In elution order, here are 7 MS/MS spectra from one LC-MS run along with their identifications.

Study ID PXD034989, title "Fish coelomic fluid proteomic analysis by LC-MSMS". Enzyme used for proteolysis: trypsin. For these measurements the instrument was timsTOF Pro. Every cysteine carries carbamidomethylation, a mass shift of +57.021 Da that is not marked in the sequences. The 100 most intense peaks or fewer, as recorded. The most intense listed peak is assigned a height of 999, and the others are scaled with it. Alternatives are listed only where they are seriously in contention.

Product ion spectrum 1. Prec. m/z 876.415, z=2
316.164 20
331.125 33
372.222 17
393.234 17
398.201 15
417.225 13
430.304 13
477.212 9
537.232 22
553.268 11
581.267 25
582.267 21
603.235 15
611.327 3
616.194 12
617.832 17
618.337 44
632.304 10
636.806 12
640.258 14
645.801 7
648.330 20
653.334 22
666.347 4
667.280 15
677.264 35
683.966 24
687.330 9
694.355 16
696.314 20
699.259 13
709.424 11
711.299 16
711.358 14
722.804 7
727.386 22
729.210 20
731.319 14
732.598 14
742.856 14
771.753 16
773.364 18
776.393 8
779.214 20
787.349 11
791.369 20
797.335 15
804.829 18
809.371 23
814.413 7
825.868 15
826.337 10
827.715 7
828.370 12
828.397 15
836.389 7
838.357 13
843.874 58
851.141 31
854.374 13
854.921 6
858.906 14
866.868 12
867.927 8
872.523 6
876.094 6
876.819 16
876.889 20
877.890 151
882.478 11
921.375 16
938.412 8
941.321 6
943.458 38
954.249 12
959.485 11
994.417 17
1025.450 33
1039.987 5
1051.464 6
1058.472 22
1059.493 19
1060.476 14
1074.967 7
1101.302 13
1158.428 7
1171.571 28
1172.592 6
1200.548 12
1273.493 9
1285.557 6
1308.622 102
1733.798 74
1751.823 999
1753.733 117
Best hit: SDQIHLDESPAAAGGQR
P(correct): 90%
Mods: none
Backbone bonds with an ion: 8 of 16
Fragment assignments: y4+ = 417.225 | y8+ = 727.386 | y9+ = 814.413 | y10+ = 943.458 | y11+ = 1058.472 | y12+ = 1171.571 | y13+ = 1308.622 | y14++ = 711.358 | b3+ = 331.125 | b5+ = 581.267 | b6+ = 694.355 | b7+ = 809.371 | b8+ = 938.412 | b9+ = 1025.450 | y13-H2O++ = 645.801 | b7-H2O+ = 791.369 | precursor+ = 1751.823

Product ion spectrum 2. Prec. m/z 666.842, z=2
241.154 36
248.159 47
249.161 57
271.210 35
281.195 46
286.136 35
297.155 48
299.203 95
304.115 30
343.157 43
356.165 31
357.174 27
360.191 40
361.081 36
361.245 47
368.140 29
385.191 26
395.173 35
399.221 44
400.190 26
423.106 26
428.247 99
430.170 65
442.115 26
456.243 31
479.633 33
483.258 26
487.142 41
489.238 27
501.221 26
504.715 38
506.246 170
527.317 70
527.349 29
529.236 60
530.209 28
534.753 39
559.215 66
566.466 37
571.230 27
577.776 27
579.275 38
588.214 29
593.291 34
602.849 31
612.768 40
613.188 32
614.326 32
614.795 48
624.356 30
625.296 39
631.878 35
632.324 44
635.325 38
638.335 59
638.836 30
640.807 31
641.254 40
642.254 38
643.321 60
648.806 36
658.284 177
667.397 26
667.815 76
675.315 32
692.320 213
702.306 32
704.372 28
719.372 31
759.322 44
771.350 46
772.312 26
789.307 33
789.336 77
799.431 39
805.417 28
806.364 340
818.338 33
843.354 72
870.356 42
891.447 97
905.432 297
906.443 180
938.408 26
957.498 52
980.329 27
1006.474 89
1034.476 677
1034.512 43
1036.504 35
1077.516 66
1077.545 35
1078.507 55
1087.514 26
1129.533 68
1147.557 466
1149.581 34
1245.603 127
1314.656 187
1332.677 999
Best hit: GKIEVNWEETK
P(correct): 99%
Mods: none
Backbone bonds with an ion: 8 of 10
Protein: Apolipoprotein A-I-2-like (LOC113115452, A0A6P6R1R5)
Residues: 166-176
Fragment assignments: y2+ = 248.159 | y4+ = 506.246 | y5+ = 692.320 | y6+ = 806.364 | y7+ = 905.432 | y8+ = 1034.476 | y9+ = 1147.557 | y10++ = 638.335 | b3+ = 299.203 | b4+ = 428.247 | b5+ = 527.317 | y6-NH3+ = 789.336 | y6-NH3++ = 395.173 | y9-H2O+ = 1129.533 | b3-H2O+ = 281.195 | b9-NH3++ = 534.753 | a3+ = 271.210 | precursor+ = 1332.677 | EVN internal = 343.157 | NWE internal = 430.170 | IEVN internal = 456.243 | EVNW internal = 529.236 | NWEE internal = 559.215 | y10++ isotope = 638.836 | y7+ isotope = 906.443

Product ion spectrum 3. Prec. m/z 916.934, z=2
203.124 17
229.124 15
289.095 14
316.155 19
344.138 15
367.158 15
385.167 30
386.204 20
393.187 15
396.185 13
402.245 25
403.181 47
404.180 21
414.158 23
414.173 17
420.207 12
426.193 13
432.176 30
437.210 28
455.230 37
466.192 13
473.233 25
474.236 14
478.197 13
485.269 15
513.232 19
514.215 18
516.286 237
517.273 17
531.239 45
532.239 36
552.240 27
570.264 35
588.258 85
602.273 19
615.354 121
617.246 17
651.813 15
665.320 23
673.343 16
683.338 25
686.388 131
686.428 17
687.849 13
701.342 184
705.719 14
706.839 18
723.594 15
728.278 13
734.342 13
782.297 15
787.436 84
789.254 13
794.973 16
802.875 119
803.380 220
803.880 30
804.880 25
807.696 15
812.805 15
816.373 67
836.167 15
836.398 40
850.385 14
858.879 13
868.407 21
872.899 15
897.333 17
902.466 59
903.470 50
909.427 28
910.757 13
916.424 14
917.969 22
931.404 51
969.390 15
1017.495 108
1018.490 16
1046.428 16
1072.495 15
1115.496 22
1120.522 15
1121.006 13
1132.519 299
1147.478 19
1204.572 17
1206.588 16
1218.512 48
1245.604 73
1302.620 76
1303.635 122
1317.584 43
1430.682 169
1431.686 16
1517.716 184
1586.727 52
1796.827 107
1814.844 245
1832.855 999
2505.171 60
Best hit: VESSQGIDDDTAVNNIR
P(correct): 99%
Mods: none
Backbone bonds with an ion: 13 of 16
Fragment assignments: y3+ = 402.245 | y4+ = 516.286 | y5+ = 615.354 | y6+ = 686.388 | y7+ = 787.436 | y8+ = 902.466 | y9+ = 1017.495 | y10+ = 1132.519 | y11+ = 1245.604 | y12+ = 1302.620 | y12++ = 651.813 | y13+ = 1430.682 | y14+ = 1517.716 | y15++ = 802.875 | b3+ = 316.155 | b4+ = 403.181 | b5+ = 531.239 | b6+ = 588.258 | b7+ = 701.342 | b8+ = 816.373 | b9+ = 931.404 | b10+ = 1046.428 | b11+ = 1147.478 | b12+ = 1218.512 | b13+ = 1317.584 | y10-NH3+ = 1115.496 | y13-H2O++ = 706.839 | y15-H2O+ = 1586.727 | y16-NH3++ = 858.879 | b4-H2O+ = 385.167 | b5-H2O+ = 513.232 | b5-NH3+ = 514.215 | b7-H2O+ = 683.338 | precursor+ = 1832.855 | SQGI internal = 386.204 | b4+ isotope = 404.180 | y15++ isotope = 803.380 | y15++ 2nd isotope = 803.880 | y8+ isotope = 903.470 | y9+ isotope = 1018.490 | y13+ isotope = 1431.686

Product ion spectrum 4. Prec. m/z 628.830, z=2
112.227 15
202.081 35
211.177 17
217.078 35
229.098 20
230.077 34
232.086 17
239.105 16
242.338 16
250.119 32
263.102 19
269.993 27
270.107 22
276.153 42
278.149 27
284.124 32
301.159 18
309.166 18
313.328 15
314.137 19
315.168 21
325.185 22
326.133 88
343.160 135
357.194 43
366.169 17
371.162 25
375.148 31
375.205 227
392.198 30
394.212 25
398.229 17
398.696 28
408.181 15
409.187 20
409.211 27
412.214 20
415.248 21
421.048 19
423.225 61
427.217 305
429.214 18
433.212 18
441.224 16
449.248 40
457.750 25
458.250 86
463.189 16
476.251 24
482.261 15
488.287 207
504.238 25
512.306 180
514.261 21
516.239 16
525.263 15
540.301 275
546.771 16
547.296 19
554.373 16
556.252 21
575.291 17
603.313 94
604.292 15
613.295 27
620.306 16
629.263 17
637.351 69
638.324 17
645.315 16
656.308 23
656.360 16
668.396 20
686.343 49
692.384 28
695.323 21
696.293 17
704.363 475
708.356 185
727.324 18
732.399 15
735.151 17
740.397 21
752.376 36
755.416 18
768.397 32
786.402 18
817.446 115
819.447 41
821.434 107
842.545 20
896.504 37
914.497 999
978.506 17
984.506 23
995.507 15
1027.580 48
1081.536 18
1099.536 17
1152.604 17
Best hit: NDLPITDLPMK
P(correct): 99%
Mods: none
Backbone bonds with an ion: 8 of 10
Fragment assignments: y2+ = 278.149 | y3+ = 375.205 | y4+ = 488.287 | y5+ = 603.313 | y6+ = 704.363 | y7+ = 817.446 | y8+ = 914.497 | y8++ = 457.750 | y9+ = 1027.580 | b2+ = 230.077 | b3+ = 343.160 | y3-H2O+ = 357.194 | y6-H2O+ = 686.343 | b3-NH3+ = 326.133 | a2+ = 202.081 | a3+ = 315.168 | precursor-NH3++ = 620.306 | PM internal = 229.098 | PITD internal = 427.217 | PITDL internal = 540.301 | PITDLP internal = 637.351

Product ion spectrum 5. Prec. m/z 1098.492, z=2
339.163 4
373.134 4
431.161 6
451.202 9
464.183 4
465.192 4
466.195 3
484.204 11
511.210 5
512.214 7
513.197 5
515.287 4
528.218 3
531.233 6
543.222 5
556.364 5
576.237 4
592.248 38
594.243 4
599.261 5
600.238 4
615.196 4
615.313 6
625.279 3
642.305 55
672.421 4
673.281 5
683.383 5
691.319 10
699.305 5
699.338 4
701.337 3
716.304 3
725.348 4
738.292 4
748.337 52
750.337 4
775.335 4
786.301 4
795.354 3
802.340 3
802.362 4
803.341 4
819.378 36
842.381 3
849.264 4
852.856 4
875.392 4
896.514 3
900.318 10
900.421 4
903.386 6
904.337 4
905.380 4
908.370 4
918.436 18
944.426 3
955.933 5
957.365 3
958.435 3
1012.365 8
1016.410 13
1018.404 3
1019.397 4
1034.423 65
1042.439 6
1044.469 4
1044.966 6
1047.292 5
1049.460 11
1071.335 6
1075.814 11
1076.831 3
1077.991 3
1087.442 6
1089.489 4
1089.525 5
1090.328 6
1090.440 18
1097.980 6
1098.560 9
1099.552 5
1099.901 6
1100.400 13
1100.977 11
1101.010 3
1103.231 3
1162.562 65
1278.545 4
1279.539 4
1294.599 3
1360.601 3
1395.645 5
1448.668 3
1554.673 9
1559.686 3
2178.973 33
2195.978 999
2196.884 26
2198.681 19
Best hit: VGENEICTMPFVAGVGACER
P(correct): 90%
Mods: only the fixed ones
Backbone bonds with an ion: 10 of 19
Protein: Hepatocyte growth factor-like protein isoform X1 (LOC113050208, A0A6P6K8R4)
Residues: 640-659
Fragment assignments: y5+ = 592.248 | y6+ = 691.319 | y7+ = 748.337 | y8+ = 819.378 | y9+ = 918.436 | y11+ = 1162.562 | y14+ = 1554.673 | y17++ = 955.933 | b6+ = 642.305 | b7+ = 802.340 | b8+ = 903.386 | b9+ = 1034.423 | b11+ = 1278.545 | b5-H2O+ = 511.210 | b6-NH3+ = 625.279 | b9-H2O+ = 1016.410 | a8+ = 875.392 | precursor-H2O++ = 1089.489 | precursor+ = 2195.978 | ENE internal = 373.134 | b11+ isotope = 1279.539

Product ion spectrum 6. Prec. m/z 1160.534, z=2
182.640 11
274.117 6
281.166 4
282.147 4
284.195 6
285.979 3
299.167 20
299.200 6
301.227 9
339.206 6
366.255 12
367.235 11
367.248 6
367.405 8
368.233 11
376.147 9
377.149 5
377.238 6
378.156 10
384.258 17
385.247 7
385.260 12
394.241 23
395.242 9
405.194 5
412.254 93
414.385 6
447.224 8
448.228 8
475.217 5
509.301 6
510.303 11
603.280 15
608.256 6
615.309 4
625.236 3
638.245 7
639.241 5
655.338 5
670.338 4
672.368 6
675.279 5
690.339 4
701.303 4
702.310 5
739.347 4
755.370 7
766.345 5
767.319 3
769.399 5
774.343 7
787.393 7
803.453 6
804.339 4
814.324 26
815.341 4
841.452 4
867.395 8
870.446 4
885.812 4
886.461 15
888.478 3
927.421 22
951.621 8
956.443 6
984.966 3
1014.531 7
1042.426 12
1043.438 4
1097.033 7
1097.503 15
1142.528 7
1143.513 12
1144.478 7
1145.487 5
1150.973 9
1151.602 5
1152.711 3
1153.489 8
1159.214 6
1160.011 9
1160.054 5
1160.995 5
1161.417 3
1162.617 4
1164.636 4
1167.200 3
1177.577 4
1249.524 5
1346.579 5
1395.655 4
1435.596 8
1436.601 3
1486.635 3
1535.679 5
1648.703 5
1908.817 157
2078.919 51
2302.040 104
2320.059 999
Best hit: QIGIPYDVQYTDIDYMEEK
P(correct): 90%
Mods: none
Backbone bonds with an ion: 13 of 18
Protein: alpha-glucosidase (LOC113068422, A0A6P6MKX0)
Residues: 357-375
Fragment assignments: y3+ = 405.194 | y6+ = 814.324 | y7+ = 927.421 | y8+ = 1042.426 | y13+ = 1648.703 | y15+ = 1908.817 | y17+ = 2078.919 | b3+ = 299.167 | b4+ = 412.254 | b5+ = 509.301 | b6+ = 672.368 | b7+ = 787.393 | b8+ = 886.461 | b9+ = 1014.531 | b10+ = 1177.577 | b3-NH3+ = 282.147 | b4-H2O+ = 394.241 | b6-NH3+ = 655.338 | a4+ = 384.258 | precursor+ = 2320.059 | IGI internal = 284.195 | PYD internal = 376.147 | PYDV internal = 475.217 | b4-H2O+ isotope = 395.242 | y8+ isotope = 1043.438

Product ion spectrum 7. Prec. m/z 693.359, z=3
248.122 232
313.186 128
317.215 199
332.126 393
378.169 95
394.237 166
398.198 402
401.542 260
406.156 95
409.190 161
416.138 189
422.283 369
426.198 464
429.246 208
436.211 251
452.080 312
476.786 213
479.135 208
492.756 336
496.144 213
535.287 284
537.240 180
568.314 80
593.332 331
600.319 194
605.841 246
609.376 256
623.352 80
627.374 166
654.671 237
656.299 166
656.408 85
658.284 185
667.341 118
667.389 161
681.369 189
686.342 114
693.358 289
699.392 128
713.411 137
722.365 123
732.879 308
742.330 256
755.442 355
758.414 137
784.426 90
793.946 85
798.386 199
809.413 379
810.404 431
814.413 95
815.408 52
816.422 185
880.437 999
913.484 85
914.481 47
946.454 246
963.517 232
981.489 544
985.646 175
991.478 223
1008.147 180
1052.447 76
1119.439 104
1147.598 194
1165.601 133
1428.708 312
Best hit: DNPVIQFVAITASEFEGLK
P(correct): 90%
Mods: none
Backbone bonds with an ion: 10 of 18
Protein: LOW QUALITY PROTEIN: apolipoprotein Bb, tandem duplicate 1 (apobb.1, A0A6P6RLQ1)
Residues: 3008-3026
Fragment assignments: y3+ = 317.215 | y5+ = 593.332 | y6+ = 722.365 | y7+ = 809.413 | y8+ = 880.437 | y9+ = 981.489 | y11+ = 1165.601 | b4+ = 426.198 | b6+ = 667.341 | b7+ = 814.413 | b8+ = 913.484 | y11-H2O+ = 1147.598 | b8+ isotope = 914.481